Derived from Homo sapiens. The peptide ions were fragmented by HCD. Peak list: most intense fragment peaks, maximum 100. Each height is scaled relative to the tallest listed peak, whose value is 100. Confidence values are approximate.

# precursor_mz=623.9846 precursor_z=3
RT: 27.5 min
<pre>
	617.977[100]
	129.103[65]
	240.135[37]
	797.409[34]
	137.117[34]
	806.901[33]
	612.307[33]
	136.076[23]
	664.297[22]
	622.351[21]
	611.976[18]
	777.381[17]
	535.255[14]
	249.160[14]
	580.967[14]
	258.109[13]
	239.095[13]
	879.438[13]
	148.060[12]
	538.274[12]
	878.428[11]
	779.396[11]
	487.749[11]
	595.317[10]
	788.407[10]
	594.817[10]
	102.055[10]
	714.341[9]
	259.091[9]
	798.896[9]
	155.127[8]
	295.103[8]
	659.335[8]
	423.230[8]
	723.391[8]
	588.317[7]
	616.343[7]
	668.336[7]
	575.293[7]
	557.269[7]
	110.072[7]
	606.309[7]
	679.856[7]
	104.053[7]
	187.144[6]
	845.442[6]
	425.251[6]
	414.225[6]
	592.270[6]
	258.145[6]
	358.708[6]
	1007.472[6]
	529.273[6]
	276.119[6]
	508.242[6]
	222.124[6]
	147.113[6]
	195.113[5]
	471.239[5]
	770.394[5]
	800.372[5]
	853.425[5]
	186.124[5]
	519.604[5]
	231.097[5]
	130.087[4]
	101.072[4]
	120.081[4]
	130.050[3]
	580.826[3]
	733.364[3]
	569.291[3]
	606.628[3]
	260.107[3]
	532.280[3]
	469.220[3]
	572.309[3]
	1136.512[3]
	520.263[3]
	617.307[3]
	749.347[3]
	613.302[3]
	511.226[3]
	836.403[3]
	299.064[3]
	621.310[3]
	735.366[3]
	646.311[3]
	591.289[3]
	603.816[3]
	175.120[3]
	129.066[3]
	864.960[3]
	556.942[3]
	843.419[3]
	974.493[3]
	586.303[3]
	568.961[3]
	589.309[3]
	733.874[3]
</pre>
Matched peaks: immonium Q at 101.07, a1 at 102.06, immonium M at 104.05, y1-H2O at 130.05, immonium Y at 136.08, y1 at 148.06, int. KG at 186.12, int. ET at 231.10, b2-H2O at 240.14, y2-H2O at 258.11, b2 at 258.15, y2-NH3 at 259.09, int. MQ at 260.11, y2 at 276.12, b6-H2O++ at 358.71, b7-H2O++ at 423.23, b4-H2O at 425.25, b8-H2O++ at 487.75, y4 at 535.26, b9-H2O++ at 538.27, y14+++ at 580.97, b5-H2O at 588.32, b10-H2O++ at 594.82, b10-H2O++ isotope at 595.32, b10++ at 603.82, precursor-H2O+++ at 617.98, b11-H2O++ at 659.34, y5 at 664.30, b11++ at 668.34, y11++ at 714.34, b12-H2O++ at 723.39, y6 at 777.38, y13++ at 806.90, b7-H2O at 845.44, b14-NH3++ at 853.43, y7 at 878.43, y7 isotope at 879.44, b8-H2O at 974.49, y8 at 1007.47, y9 at 1136.51
Putative IDs:
#1 EKGKYKEETIEKMQE, probability 0.99
Modifications: none
Chemical formula: C80H132N20O29S
Precursor mass error: +6.9 ppm
From protein: Large ribosomal subunit protein uL24 (RPL26, P61254)
Protein positions: 131-145
Neutral mass: 1868.932 Da
Order not fixed by the main ion series: G3-K4, Y5-K6, K12-M13